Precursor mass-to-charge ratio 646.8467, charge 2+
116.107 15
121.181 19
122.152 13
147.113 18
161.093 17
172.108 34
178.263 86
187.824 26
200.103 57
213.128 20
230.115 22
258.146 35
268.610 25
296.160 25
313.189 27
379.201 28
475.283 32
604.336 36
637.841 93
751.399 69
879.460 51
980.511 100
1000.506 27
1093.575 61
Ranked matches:
1. QALTQFESLQK (99%)
Formula: C57H93N15O19 | Error: +1.3 ppm | Bond coverage: 7 of 10 | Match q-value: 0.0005 | From protein: Cleavage and polyadenylation specificity factor subunit 6 (Cpsf6, Q9VSH4) | Protein's organism: Drosophila melanogaster | Precursor neutral mass: 1291.679 Da
Assignments:
116.107 15 none
121.181 19 none
122.152 13 none
147.113 18 y1
161.093 17 none
172.108 34 a2
178.263 86 none
187.824 26 none
200.103 57 b2
213.128 20 none
230.115 22 internal-TQ
258.146 35 y2-17
268.610 25 none
296.160 25 b3-17
313.189 27 b3
379.201 28 none
475.283 32 y4
604.336 36 y5
637.841 93 precursor-18^2
751.399 69 y6
879.460 51 y7
980.511 100 y8
1000.506 27 b9-18
1093.575 61 y9

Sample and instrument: The sample was sourced from Drosophila melanogaster. Enzymatic digestion was performed using trypsin. The mass spectrometer used for acquisition was Orbitrap Fusion Lumos. These are deconvoluted peaks, so an ion of higher charge, the precursor included, can appear at its 1+ m/z.